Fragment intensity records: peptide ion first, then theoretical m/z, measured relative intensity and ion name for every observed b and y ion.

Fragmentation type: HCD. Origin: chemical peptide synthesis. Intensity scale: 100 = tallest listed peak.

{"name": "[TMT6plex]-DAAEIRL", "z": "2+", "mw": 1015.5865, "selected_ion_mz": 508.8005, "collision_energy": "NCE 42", "mz": [132.102, 288.203, 345.197, 401.287, 416.234, 443.253, 487.271, 530.330, 601.367, 616.314, 672.404, 729.398], "intensity": [3, 58, 24, 34, 22, 8, 48, 1, 3, 100, 27, 10], "ann": ["y1", "y2", "b1", "y3", "b2", "b6^2+", "b3", "y4", "y5", "b4", "y6", "b5"]}

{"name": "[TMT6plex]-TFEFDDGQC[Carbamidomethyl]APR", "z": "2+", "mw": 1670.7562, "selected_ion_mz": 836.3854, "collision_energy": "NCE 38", "mz": [175.119, 272.172, 331.218, 343.209, 478.286, 503.239, 607.329, 631.298, 671.280, 688.320, 754.397, 803.346, 869.424, 918.373, 984.451, 1041.473, 1065.442, 1169.531, 1194.484, 1329.562, 1341.553, 1400.599], "intensity": [12, 24, 36, 11, 16, 7, 35, 2, 3, 100, 13, 37, 23, 6, 24, 8, 11, 9, 5, 3, 8, 2], "ann": ["y1", "y2", "b1", "y3", "b2", "y4", "b3", "y5", "y11^2+", "y6", "b4", "y7", "b5", "y8", "b6", "b7", "y9", "b8", "y10", "b9", "y11", "b10"]}

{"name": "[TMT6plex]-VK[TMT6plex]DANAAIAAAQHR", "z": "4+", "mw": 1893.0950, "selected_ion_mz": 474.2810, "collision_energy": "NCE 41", "mz": [175.119, 256.140, 291.659, 312.178, 327.178, 329.239, 343.752, 401.265, 436.784, 440.236, 493.805, 511.274, 529.324, 564.843, 582.311, 621.385, 653.348, 656.903, 766.432], "intensity": [14, 2, 3, 7, 1, 1, 4, 32, 18, 7, 100, 17, 76, 53, 22, 6, 29, 2, 6], "ann": ["y1", "y4^2+", "y5^2+", "y2", "y6^2+", "b1", "b2^2+", "b3^2+", "b4^2+", "y3", "b5^2+", "y4", "b6^2+", "b7^2+", "y5", "b8^2+", "y6", "b9^2+", "y7"]}

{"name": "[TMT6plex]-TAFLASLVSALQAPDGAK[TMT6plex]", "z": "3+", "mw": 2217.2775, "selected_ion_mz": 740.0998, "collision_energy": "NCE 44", "mz": [331.218, 358.711, 376.276, 402.255, 447.313, 504.334, 549.323, 619.361, 662.407, 716.414, 733.445, 787.451, 820.477, 933.561, 1032.629, 1119.661], "intensity": [10, 7, 58, 26, 9, 77, 80, 25, 73, 81, 71, 20, 100, 32, 9, 8], "ann": ["b1", "y5^2+", "y1", "b2", "y2", "y3", "b3", "y4", "b4", "y5", "b5", "y6", "b6", "b7", "b8", "b9"]}

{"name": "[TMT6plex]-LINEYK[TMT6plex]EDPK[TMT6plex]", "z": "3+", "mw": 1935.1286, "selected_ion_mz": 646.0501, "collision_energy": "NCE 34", "mz": [343.254, 376.276, 456.338, 473.328, 537.832, 570.381, 588.355, 610.376, 619.363, 674.897, 683.885, 699.424, 717.398, 732.411, 740.906, 797.448, 862.487, 1463.815], "intensity": [8, 4, 4, 69, 2, 2, 2, 4, 7, 6, 3, 5, 2, 100, 8, 9, 2, 2], "ann": ["b1", "y1", "b2", "y2", "y5^2+", "b3", "y3", "b6^2+", "y6^2+", "b7^2+", "y7^2+", "b4", "y4", "b8^2+", "y8^2+", "y9^2+", "b5", "b8"]}

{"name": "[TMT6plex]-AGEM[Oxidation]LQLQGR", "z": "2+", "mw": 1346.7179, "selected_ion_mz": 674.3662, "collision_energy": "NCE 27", "mz": [175.119, 232.140, 301.207, 358.229, 473.283, 487.271, 714.426, 747.391, 861.461, 875.449, 988.534, 990.504, 1047.525, 1116.592, 1173.614], "intensity": [72, 31, 100, 41, 33, 88, 27, 23, 29, 54, 49, 21, 33, 25, 27], "ann": ["y1", "y2", "b1", "b2", "y4", "b3", "y6", "b5", "y7", "b6", "b7", "y8", "y9", "b8", "b9"]}

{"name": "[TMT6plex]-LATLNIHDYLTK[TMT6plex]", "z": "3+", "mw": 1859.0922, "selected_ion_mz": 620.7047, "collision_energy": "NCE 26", "mz": [376.276, 477.323, 496.808, 503.282, 554.322, 559.824, 590.407, 628.423, 635.853, 692.395, 742.466, 742.919, 753.471, 855.550, 868.498, 1005.557], "intensity": [17, 53, 47, 40, 100, 7, 37, 3, 67, 47, 27, 10, 43, 43, 57, 10], "ann": ["y1", "y2", "b7^2+", "y6^2+", "b8^2+", "y7^2+", "y3", "b4", "b9^2+", "b10^2+", "b5", "b11^2+", "y4", "b6", "y5", "y6"]}